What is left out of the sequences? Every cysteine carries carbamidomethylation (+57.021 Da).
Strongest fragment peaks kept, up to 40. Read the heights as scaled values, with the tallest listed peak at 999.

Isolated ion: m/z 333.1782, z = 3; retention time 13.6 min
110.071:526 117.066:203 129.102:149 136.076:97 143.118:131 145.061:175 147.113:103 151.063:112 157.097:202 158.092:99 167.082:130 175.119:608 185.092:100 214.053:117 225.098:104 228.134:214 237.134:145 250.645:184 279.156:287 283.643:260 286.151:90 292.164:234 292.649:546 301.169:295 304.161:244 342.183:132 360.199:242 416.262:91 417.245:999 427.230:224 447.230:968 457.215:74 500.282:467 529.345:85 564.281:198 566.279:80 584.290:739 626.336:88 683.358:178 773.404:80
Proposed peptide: SGGLVHSGGAR
Chance of being right: 0.99
Molecular formula: C40H68N16O14; Calculated mass: 996.5101 Da; Precursor error: +2.7 ppm; Share of listed intensity explained: 53%; Organism: Homo sapiens; Observed mass: 996.513 Da; Residues the ladder does not order: S1-G2, G3-L4, G8-A10
Ion assignments: imm(H) 110.071, a2 117.066, b2 145.061, y1-NH3 158.092, y1 175.119, int HS 225.098, int GGL 228.134, int VH 237.134, y6-H2O++ 283.643, y3-NH3 286.151, y6++ 292.649, y7++ 342.183, y4 360.199, y5 447.230, y6-H2O 566.279, y6 584.290, y7 683.358

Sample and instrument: This one is from Homo sapiens. The peptides result from digestion with trypsin. Fragmentation by HCD.